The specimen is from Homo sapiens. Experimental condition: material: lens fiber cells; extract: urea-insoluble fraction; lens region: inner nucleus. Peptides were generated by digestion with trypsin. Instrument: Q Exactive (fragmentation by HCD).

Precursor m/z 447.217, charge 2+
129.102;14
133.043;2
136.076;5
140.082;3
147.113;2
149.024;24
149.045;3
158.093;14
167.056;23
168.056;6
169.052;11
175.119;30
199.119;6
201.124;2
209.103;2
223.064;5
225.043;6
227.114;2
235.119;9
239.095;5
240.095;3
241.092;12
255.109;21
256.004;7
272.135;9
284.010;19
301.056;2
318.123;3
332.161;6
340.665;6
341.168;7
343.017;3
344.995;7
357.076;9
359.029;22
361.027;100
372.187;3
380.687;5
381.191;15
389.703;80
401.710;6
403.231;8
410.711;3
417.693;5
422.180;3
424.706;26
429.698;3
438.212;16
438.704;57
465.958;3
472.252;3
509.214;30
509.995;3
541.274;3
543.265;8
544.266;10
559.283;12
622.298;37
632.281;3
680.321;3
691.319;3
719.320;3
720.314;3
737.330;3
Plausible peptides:
1. DRLSSC[Carbamidomethyl]R (99%)
Modifications: carbamidomethylation on C6 | Monoisotopic mass: 892.4185 Da | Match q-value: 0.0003 | Protein match: Gamma-crystallin S (CRYGS, P22914) | Residues: 78-84 | Termini: one end was not made by the enzyme
Fragment annotation:
389.703 → y6^2+
438.704 → prec-NH3^2+
622.298 → y5
509.214 → y4
175.119 → y1
255.109 → y4^2+
438.212 → prec-H2O^2+
381.191 → y6-NH3^2+
158.093 → y1-NH3
559.283 → b5
272.135 → b2
422.180 → y3
691.319 → a6
318.123 → y2-NH3
719.320 → b6
541.274 → b5-H2O
472.252 → b4
201.124 → LS internal
133.043 → imm(C(cam))